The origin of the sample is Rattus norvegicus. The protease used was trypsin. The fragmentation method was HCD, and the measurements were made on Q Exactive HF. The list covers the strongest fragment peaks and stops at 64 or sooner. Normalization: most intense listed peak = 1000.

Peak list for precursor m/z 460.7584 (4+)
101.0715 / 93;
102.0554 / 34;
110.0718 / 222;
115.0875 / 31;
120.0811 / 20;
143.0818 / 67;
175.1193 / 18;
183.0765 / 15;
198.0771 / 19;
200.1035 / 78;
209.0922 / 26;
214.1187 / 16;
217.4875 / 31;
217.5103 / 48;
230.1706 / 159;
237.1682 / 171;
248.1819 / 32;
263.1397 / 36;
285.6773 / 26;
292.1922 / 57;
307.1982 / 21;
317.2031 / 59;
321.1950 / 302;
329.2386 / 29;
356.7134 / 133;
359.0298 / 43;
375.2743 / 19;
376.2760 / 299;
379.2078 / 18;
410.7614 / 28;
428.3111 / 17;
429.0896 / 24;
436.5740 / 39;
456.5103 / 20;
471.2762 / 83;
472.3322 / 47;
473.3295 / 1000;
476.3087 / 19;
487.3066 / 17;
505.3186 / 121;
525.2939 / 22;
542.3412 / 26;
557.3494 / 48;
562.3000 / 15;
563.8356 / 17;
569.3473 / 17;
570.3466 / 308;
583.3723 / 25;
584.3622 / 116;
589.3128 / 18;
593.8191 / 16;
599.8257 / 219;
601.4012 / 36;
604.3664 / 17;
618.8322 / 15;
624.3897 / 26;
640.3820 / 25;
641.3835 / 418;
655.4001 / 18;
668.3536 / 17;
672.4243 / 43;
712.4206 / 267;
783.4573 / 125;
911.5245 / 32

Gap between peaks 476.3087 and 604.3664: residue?
The step is 128.0577; glutamine (Q) has residue mass 128.0586 and matches it.

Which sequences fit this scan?
[TMT6plex]-VFQPRPEDHEK[TMT6plex], almost certain, 99%

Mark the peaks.
imm Q	101.07
imm E	102.06
imm H	110.07
imm F	120.08
tag ion	230.17
b(1)	329.24
y(1)	376.28
y(4)++	379.21
b(2)	476.31
y(2)-H2O	487.31
y(2)	505.32
b(8)++	599.83
b(3)	604.37
y(8)++	618.83
b(9)++	668.35

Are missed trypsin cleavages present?
The peptide contains none.

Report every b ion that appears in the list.
b1, b2, b3, b8 and b9.

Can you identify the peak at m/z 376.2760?
The signal at m/z 376.2760 corresponds to y(1), namely the last residue (K), charge 1+.